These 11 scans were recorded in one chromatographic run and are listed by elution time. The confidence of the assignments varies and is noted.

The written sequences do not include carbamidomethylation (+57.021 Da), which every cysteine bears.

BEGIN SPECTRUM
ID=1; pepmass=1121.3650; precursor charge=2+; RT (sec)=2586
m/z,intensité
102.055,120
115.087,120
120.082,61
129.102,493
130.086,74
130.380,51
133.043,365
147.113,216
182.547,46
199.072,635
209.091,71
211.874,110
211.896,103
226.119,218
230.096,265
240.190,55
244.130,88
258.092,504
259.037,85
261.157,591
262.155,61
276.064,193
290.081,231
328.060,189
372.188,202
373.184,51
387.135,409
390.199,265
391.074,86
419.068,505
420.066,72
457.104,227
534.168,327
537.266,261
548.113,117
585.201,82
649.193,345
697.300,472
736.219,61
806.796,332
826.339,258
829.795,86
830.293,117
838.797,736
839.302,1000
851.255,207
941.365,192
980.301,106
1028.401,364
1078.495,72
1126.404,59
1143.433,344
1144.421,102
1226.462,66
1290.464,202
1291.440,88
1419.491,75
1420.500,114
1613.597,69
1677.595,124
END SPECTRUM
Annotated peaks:
imm(E)	102.055
imm(F)	120.082
y1-18	129.102
y1-17	130.086
a1	133.043
y1	147.113
y2-17	244.130
y2	261.157
b2	276.064
y3-18	372.188
int(CEP)	387.135
y3	390.199
int(PCEM[+15.9949])	534.168
y4	537.266
int(PCEM[+15.9949]D)	649.193
y5	697.300
y13-64^2+	806.796
y6	826.339
y13-18^2+	829.795
y13-17^2+	830.293
y13^2+	838.797
y13^2+ isotope	839.302
y7	941.365
y8	1028.401
y9-17	1126.404
y9	1143.433
y10-64	1226.462
y10	1290.464
y11	1419.491
y11 isotope	1420.500
Shortlist:
- CDCEPCEM[+15.9949]DSDECFENK as its M+1 isotope 99%
Modified residues: oxidation on M8; Calculated mass: 2239.7109 Da; Explained intensity: 64%; From protein: Exosporium cysteine rich protein (CdeC, Q18AS2)

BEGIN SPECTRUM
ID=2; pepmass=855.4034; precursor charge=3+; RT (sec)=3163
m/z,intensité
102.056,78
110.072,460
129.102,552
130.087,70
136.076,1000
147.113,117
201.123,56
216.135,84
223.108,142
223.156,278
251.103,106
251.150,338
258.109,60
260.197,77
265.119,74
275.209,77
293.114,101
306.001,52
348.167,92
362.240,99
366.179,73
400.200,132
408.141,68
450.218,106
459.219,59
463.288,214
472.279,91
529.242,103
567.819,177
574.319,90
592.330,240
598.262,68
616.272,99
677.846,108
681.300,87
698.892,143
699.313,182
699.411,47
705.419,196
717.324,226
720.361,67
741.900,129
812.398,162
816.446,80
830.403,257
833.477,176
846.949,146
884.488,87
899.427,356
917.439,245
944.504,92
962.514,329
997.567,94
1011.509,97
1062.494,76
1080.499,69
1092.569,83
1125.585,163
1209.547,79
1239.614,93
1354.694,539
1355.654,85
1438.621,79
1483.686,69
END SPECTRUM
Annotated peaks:
imm(E)	102.056
imm(H)	110.072
y1-18	129.102
y1-17	130.087
imm(Y)	136.076
y1	147.113
int(LS)	201.123
int(SK)	216.135
int(YS-28)	223.108
a2	223.156
int(YS)	251.103
b2	251.150
int(EQ)	258.109
int(YE-28)	265.119
y2	275.209
int(YE)	293.114
b3-18	348.167
y3	362.240
b3	366.179
int(YED)	408.141
b8-18^2+	450.218
b8^2+	459.219
y4	463.288
b4	529.242
y5-18	574.319
y5	592.330
b5-18	598.262
b5	616.272
b6-18	699.313
y6	705.419
b6	717.324
b7-18	812.398
y7-17	816.446
b7	830.403
y7	833.477
b8-18	899.427
b8	917.439
y8-18	944.504
y8	962.514
b9-18	1062.494
b9	1080.499
y9	1125.585
b10	1209.547
y10	1239.614
b12	1438.621
y12	1483.686
Shortlist:
- HLDYSTLSYEDNYEQIETSKK as its M+1 isotope 99%
Modified residues: none; Calculated mass: 2562.1762 Da; Explained intensity: 78%; From protein: Polysaccharide deacetylase (CD630_13190, Q18BI3)

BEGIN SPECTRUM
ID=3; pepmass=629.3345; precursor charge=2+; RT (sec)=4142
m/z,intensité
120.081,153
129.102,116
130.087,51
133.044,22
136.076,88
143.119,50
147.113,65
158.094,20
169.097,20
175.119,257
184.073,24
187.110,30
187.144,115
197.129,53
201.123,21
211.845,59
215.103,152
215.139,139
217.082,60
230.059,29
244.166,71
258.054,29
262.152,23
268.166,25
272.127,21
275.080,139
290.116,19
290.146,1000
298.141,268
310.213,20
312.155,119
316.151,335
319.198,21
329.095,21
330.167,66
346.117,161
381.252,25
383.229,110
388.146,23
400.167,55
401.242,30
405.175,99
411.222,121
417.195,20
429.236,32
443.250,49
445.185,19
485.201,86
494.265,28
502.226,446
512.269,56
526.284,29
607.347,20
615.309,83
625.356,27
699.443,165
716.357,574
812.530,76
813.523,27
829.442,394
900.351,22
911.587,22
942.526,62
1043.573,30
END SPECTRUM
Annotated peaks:
y1-17	158.094
y1	175.119
a2	187.110
int(TL-28)	187.144
int(TL-18)	197.129
b2	215.103
int(TL)	215.139
int(DT)	217.082
y2	290.146
b3-18	298.141
int(DTL-18)	312.155
b3	316.151
int(DTL)	330.167
y3-17	388.146
a4	401.242
y3	405.175
b4-18	411.222
b4	429.236
int(DTLI)	443.250
y4-17	485.201
y4	502.226
y5	615.309
b6-18	625.356
y6	716.357
y7	829.442
y8	942.526
y9	1043.573
Shortlist:
- VDTLITIPN[+0.9840]DR 99%
Modified residues: deamidation on N9; Calculated mass: 1256.6612 Da; Explained intensity: 71%; From protein: Cell division protein FtsZ (ftsZ, Q182X9)

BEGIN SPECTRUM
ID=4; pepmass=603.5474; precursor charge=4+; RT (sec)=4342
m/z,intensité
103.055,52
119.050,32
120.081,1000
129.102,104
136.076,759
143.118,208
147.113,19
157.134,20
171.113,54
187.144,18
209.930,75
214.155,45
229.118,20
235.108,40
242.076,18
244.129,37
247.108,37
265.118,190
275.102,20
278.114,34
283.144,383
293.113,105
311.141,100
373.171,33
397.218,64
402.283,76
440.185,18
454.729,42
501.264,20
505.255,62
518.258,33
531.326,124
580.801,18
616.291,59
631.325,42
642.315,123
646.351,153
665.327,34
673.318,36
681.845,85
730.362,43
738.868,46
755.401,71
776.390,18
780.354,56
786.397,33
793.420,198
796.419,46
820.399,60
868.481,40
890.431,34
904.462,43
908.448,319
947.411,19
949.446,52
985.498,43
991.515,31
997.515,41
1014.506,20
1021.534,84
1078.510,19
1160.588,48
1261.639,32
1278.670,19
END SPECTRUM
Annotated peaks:
imm(F)	120.081
y1-18	129.102
imm(Y)	136.076
int(GI-28)	143.118
y1	147.113
int(GI)	171.113
int(ID)	229.118
int(DK)	244.129
int(YE-28)	265.118
int(YE-18)	275.102
a2	283.144
int(YE)	293.113
b2	311.141
int(DSGL)	373.171
y6^2+	397.218
y3	402.283
b3	440.185
y7^2+	454.729
y4	531.326
y11-17^2+	631.325
y5	646.351
y6-17	776.390
y6	793.420
y7-18	890.431
y7	908.448
y17^2+	985.498
y8	1021.534
y11-17	1261.639
y11	1278.670
Shortlist:
- FYEYGIDKDSGLIDFDEVRK as its M+2 isotope 99%
Modified residues: none; Calculated mass: 2408.1536 Da; Explained intensity: 74%; From protein: Serine hydroxymethyltransferase (glyA, Q183G0)

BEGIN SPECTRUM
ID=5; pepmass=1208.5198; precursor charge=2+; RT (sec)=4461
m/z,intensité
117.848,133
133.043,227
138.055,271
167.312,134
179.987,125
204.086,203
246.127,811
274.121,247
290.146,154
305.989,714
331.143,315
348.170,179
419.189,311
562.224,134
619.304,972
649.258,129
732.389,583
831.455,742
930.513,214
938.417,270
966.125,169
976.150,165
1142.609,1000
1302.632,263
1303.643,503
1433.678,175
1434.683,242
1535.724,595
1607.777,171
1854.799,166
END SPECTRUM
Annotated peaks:
a1	133.043
a2	246.127
b2	274.121
y2	290.146
b3	331.143
y3	419.189
y5	619.304
y6	732.389
y7	831.455
y10	1142.609
y11	1302.632
y11 isotope	1303.643
y12	1433.678
y12 isotope	1434.683
Shortlist:
- CIGCASCATMCPDVVITVERD as its M+2 isotope 99%
Modified residues: only the fixed ones; Calculated mass: 2413.0204 Da; Explained intensity: 63%; From protein: 4Fe-4S ferredoxin, iron-sulfur binding domain protein, delta subunit (CD630_01150, Q18CK1)

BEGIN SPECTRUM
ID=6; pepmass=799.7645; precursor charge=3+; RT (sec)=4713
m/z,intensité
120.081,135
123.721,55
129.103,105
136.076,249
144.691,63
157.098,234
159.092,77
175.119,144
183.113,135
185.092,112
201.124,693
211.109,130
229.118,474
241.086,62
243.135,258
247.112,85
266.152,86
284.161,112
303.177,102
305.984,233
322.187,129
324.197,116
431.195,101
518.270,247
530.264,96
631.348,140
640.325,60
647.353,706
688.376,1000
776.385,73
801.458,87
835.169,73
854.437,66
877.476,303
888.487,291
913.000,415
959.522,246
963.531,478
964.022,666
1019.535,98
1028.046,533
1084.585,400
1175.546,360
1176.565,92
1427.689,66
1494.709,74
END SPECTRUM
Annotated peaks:
y1	175.119
a2	201.124
b2-18	211.109
b2	229.118
int(IE)	243.135
y2	303.177
y4	518.270
y5	631.348
y6	688.376
y7	801.458
y16^2+	877.476
y8	888.487
y17^2+	913.000
y9	959.522
y18^2+	963.531
y19-17^2+	1019.535
y19^2+	1028.046
y20^2+	1084.585
Shortlist:
- EVIETAGIRPEEIASIGITNQR as its M+1 isotope 99%
Modified residues: none; Calculated mass: 2395.2707 Da; Explained intensity: 58%; From protein: Glycerol kinase (glpK2, Q18BQ0)

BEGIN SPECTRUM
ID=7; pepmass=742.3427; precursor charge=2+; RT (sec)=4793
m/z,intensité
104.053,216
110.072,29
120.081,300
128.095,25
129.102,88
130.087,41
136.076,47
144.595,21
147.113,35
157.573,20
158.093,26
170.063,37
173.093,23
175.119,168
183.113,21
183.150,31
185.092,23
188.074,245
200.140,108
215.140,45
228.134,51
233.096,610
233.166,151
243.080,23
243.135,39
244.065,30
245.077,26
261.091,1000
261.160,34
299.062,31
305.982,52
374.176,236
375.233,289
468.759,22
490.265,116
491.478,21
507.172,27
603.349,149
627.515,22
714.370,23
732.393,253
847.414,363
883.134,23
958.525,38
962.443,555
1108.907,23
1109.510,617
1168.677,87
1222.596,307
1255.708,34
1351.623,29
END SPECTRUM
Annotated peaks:
imm(M)	104.053
imm(F)	120.081
y1-17	158.093
y1	175.119
int(EL-28)	215.140
a2	233.096
int(LF-28)	233.166
b2-18	243.080
int(EL)	243.135
int(DE)	245.077
b2	261.091
int(LF)	261.160
b3	374.176
y3	375.233
y4	490.265
int(FDDE)	507.172
y5	603.349
y6-18	714.370
y6	732.393
y7	847.414
y8	962.443
y9	1109.510
y10	1222.596
y11	1351.623
Shortlist:
- MELFDDEIDSIR as its M+1 isotope 99%
Modified residues: none; Calculated mass: 1481.6708 Da; Explained intensity: 82%; From protein: Transcription-repair-coupling factor (mfd, Q181A0)

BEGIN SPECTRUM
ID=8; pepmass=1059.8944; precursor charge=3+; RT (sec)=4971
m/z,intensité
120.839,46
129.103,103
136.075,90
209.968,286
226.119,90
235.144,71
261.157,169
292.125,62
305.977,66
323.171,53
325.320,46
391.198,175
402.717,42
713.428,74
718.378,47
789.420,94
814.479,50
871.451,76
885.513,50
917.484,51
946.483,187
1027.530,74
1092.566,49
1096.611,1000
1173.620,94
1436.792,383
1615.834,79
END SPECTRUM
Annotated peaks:
imm(Y)	136.075
b2-18	226.119
y7	713.428
b15^2+	789.420
y8	814.479
y9	885.513
y11	1096.611
y15	1436.792
Shortlist:
- DKTGGQIVITHEIANYPGSVPNATGPSLIAR as its M+1 isotope 60%

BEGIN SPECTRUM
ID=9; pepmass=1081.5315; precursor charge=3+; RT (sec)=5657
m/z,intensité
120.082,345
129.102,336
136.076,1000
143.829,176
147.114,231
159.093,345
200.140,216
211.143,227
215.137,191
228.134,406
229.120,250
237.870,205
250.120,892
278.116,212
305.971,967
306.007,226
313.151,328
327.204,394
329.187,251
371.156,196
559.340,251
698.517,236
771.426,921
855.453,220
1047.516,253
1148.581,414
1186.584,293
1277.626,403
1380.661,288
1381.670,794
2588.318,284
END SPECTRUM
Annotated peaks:
imm(F)	120.082
y1-18	129.102
imm(Y)	136.076
y1	147.114
int(NI-28)	200.140
int(NI)	228.134
int(EV)	229.120
a2	250.120
b2	278.116
int(PTN)	313.151
y5	559.340
y7	771.426
y9	1047.516
y10	1148.581
y11	1277.626
Shortlist:
- NYTENYDGKLIEVPTNIETFEPDLDALK as its M+1 isotope 85%
Modified residues: none; Calculated mass: 3240.5714 Da; Explained intensity: 55%; From protein: Aminotransferase (CD630_28280, Q183R4)

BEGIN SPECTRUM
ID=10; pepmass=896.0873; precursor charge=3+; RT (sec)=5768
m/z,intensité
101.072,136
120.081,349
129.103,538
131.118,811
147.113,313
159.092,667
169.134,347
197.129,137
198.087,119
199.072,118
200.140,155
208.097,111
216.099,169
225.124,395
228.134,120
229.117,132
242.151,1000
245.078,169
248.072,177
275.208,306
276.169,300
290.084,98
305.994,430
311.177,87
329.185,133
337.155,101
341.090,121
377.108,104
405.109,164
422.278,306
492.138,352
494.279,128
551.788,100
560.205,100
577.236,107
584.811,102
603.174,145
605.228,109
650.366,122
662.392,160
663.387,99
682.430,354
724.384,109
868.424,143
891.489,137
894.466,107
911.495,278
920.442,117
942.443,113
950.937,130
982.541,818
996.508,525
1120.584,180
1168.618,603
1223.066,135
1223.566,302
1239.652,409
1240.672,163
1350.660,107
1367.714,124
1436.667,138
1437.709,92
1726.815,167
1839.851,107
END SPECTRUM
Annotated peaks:
imm(Q)	101.072
imm(F)	120.081
y1-18	129.103
y1	147.113
imm(W)	159.092
int(QS-18)	198.087
int(QS)	216.099
b2-17	225.124
int(DL)	229.117
b2	242.151
int(ED)	245.078
int(SC)	248.072
y2	275.208
int(FK)	276.169
int(CE)	290.084
b3	329.185
int(CED)	405.109
y3	422.278
int(SCED)	492.138
y9^2+	584.811
y5	682.430
y7-17	894.466
y7	911.495
y15^2+	920.442
y8	982.541
y9	1168.618
y10	1239.652
y11	1367.714
y14	1726.815
Shortlist:
- IQSCEDLLDDEQAWANDFLFKK as its M+1 isotope 99%
Modified residues: only the fixed ones; Calculated mass: 2684.2428 Da; Explained intensity: 59%; From protein: (R)-2-hydroxy-4-methylpentanoate CoA-transferase (hadA, Q5U921)

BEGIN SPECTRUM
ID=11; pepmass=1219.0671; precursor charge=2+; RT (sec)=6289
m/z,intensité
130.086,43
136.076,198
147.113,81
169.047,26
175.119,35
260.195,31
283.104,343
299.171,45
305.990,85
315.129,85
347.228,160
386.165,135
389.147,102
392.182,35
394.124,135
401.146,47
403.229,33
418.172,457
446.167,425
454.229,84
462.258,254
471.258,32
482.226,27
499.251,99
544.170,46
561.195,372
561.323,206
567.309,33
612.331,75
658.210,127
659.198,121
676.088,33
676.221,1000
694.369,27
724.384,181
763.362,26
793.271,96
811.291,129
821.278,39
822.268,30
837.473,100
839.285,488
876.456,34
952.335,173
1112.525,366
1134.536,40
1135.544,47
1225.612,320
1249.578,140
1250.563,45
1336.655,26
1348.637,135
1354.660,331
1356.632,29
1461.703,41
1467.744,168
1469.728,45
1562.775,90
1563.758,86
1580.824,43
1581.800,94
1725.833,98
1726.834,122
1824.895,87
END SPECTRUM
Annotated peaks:
y1-17	130.086
imm(Y)	136.076
y1	147.113
y2	260.195
b3-17	283.104
y3	347.228
int(ICD)	389.147
int(DYL)	392.182
int(YDD)	394.124
b4-17	446.167
y4	462.258
b5-17	561.195
y5	561.323
b6-17	676.221
y6	724.384
y7	837.473
b7-17	839.285
y9	1112.525
y10	1225.612
y11-18	1336.655
y11	1354.660
y12	1467.744
y13	1580.824
y14-17	1726.834
Shortlist:
- QGNYDDYLLEICDLYVDSLK as its M+1 isotope 85%
- Q[+0.9840]GNYDDYLLEICDLYVDSLK 10%
A deamidated peptide is hard to tell from a heavier isotope of the unmodified one.
Modified residues: only the fixed ones; Calculated mass: 2435.1203 Da; Explained intensity: 64%; From protein: phosphoserine phosphatase (CD630_03090, Q18D48)

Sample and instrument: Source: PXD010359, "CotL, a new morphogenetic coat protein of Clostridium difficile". The biological source of the sample is Clostridioides difficile 630. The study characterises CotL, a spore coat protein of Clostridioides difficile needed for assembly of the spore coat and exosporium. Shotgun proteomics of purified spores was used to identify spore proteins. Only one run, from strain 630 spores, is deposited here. Recorded for this sample: strain: 630; material: spores; extract: total spore proteins, urea 8 M. Digestion enzyme: trypsin. Acquisition: HCD on Q Exactive HF.